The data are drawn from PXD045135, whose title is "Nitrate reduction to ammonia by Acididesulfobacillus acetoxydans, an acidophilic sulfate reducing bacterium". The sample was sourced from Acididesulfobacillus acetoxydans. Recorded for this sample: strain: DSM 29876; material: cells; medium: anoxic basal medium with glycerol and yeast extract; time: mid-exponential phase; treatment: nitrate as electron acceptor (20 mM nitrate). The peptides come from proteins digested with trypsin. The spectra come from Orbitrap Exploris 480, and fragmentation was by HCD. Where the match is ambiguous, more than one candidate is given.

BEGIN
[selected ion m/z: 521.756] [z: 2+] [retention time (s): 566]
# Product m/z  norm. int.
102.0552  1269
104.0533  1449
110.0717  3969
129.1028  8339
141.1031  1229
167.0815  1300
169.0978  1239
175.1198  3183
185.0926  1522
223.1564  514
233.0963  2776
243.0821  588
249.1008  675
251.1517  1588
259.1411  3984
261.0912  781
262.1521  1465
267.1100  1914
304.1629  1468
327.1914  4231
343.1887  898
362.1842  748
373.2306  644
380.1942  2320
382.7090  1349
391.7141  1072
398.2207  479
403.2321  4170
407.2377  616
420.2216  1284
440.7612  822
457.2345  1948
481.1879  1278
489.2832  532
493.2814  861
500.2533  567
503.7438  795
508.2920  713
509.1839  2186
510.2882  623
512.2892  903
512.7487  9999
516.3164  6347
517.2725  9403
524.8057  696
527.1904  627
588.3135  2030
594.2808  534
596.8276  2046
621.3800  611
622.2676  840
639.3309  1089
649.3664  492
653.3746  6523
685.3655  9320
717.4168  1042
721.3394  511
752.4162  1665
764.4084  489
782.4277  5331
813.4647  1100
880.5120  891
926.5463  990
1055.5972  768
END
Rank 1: EMEHLVER
Assignment confidence: confident
Chemical formula: C43H71N13O15S
Explained intensity: 48%
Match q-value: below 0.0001
Protein: Nif-specific regulatory protein (DEACI_1610, A0A8S0VYX0)
Position in protein: 372-379
Taxon: Acididesulfobacillus acetoxydans
Precursor neutral mass: 1041.497 Da
Annotation:
y1	175.1198
y2	304.1629
y3	403.2321
y4	516.3164
y5	653.3746
y5^2	327.1914
y6^2	391.7141
y7^2	457.2345
b2	261.0912
b4	527.1904
y6-18	764.4084
y6-18^2	382.7090
b2-18	243.0821
b4-18	509.1839
b5-18	622.2676
b6-18	721.3394
a1	102.0552
a2	233.0963
precursor-18^2	512.7487
internal-HL-28	223.1564
internal-EH-18	249.1008
internal-HL	251.1517
internal-EH	267.1100
internal-EHL-18	362.1842
internal-EHL	380.1942
imm M	104.0533
imm H	110.0717
Looks chimeric with: MKLHELKPAPGSTR, 3+, precursor 522.29. Ions: b3 373.2306, y4 420.2216, b4 510.2882, y5 517.2725, y6 588.3135, b5 639.3309, y7 685.3655, b6 752.4162, y8 813.4647, b7 880.5120, y9 926.5463